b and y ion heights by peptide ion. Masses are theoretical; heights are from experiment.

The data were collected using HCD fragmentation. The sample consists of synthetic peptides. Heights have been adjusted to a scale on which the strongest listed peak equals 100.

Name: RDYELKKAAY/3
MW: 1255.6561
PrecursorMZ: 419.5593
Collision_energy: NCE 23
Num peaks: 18
182.081 50 y1
253.118 6 y2
272.135 25 b2
282.624 2 b4++
290.676 4 y5++
347.218 100 y6++
411.740 2 y7++
435.199 19 b3
452.250 12 y4
467.261 9 b7++
493.271 38 y8++
502.780 19 b8++
538.298 96 b9++
564.241 85 b4
580.345 22 y5
677.325 11 b5
693.429 8 y6
805.420 3 b6

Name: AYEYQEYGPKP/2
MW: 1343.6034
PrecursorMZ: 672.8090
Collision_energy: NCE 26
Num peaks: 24
116.071 18 y1
235.108 72 b2
244.166 3 y2
341.218 9 y3
364.150 38 b3
398.240 30 y4
409.706 2 y7++
491.237 4 y8++
527.214 7 b4
555.759 6 y9++
561.303 23 y5
615.277 1 b10++
637.290 11 y10++
655.272 5 b5
690.346 26 y6
784.315 8 b6
818.404 40 y7
947.378 6 b7
981.468 94 y8
1004.400 5 b8
1101.452 1 b9
1110.510 100 y9
1229.547 4 b10
1273.573 2 y10

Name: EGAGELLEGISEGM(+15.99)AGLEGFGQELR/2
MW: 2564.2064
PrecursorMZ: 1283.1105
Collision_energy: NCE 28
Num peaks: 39
175.119 31 y1
187.071 14 b2
258.108 12 b3
288.203 31 y2
315.130 12 b4
417.246 23 y3
444.173 27 b5
545.304 13 y4
557.257 54 b6
602.326 76 y5
670.341 63 b7
749.394 23 y6
799.383 55 b8
806.416 100 y7
856.405 41 b9
883.923 2 y17++
935.458 53 y8
948.444 4 y18++
969.489 51 b10
1004.986 7 y19++
1048.542 14 y9
1056.521 12 b11
1061.528 5 y20++
1105.564 56 y10
1154.560 4 y22++
1176.601 45 y11
1185.563 10 b12
1242.585 10 b13
1323.636 12 y12
1380.658 55 y13
1389.620 4 b14
1460.657 7 b15
1509.700 25 y14
1517.679 2 b16
1596.732 95 y15
1709.816 9 y16
1759.805 3 b18
1766.838 40 y17
1895.880 19 y18

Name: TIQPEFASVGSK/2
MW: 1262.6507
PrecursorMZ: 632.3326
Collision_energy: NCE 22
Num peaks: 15
147.113 4 y1
215.139 31 b2
291.166 4 y3
343.198 58 b3
412.711 2 y8++
461.237 9 y9++
477.267 7 y5
525.267 51 y10++
548.304 9 y6
569.293 2 b5
581.809 2 y11++
695.372 4 y7
824.415 5 y8
921.468 100 y9
1049.526 20 y10

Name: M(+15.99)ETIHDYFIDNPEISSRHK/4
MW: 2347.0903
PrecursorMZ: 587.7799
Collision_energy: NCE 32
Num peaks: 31
147.113 29 y1
277.085 15 b2
284.172 10 y2
307.672 7 y5++
314.642 6 b5++
318.510 5 y8+++
364.214 14 y6++
372.155 10 b6++
440.273 7 y3
453.687 8 b7++
477.262 99 y8++
527.221 10 b8++
527.305 16 y4
534.283 43 y9++
574.281 13 y14+++
591.797 72 y10++
614.337 100 y5
619.967 14 y15+++
641.276 14 b10++
648.339 44 y11++
691.345 23 y17+++
698.298 15 b11++
721.873 35 y12++
727.421 96 y6
803.405 23 y13++
856.464 18 y7
860.918 12 y14++
906.366 16 b7
929.448 9 y15++
953.516 26 y8
1053.435 15 b8